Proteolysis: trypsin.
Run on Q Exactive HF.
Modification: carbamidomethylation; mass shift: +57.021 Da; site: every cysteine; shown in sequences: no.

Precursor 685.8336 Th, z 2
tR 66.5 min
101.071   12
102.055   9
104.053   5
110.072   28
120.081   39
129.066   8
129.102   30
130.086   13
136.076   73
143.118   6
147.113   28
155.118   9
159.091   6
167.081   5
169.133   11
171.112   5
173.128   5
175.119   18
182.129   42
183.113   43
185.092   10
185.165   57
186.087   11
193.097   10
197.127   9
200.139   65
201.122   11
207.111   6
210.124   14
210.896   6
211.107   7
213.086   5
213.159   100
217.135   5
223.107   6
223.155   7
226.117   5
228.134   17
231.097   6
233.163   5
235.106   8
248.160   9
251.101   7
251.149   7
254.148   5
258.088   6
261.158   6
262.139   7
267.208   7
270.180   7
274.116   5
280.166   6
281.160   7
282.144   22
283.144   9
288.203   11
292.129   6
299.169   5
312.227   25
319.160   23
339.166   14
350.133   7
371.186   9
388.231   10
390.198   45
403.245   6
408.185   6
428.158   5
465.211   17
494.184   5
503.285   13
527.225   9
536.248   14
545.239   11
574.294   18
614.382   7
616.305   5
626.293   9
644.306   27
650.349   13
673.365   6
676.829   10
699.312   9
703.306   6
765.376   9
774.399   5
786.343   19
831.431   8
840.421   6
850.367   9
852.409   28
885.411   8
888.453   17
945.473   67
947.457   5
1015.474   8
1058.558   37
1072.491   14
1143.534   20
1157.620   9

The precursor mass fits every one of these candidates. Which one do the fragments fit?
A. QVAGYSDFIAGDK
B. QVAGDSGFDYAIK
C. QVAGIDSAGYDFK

Choice A, QVAGYSDFIAGDK. Count the b and y ions that match: 13 for A, 6 for B and 6 for C.

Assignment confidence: confident
Peak labels: 147.11 y1, 262.14 y2, 319.16 y3, 390.20 y4, 503.29 y5, 650.35 y6, 765.38 y7, 852.41 y8, 1015.47 y9, 1072.49 y10, 1143.53 y11, 228.13 b2, 299.17 b3, 129.10 y1-H2O, 130.09 y1-NH3, 210.12 b2-H2O, 211.11 b2-NH3, 281.16 b3-H2O, 282.14 b3-NH3, 339.17 b4-NH3, 703.31 b7-H2O, 850.37 b8-H2O, 101.07 a1, 200.14 a2, 676.83 precursor-H2O^2, 292.13 int(AGY), 350.13 int(SDF), 120.08 F immonium, 136.08 Y immonium
Probably mixed in: VLVLGGGTVGEAAAR, charge 2, m/z 685.39; its peaks: 175.12 y1, 213.16 b2, 312.23 b3, 388.23 y4, 574.29 y6, 673.37 y7, 831.43 y9, 888.45 y10, 945.47 y11, 1058.56 y12, 1157.62 y13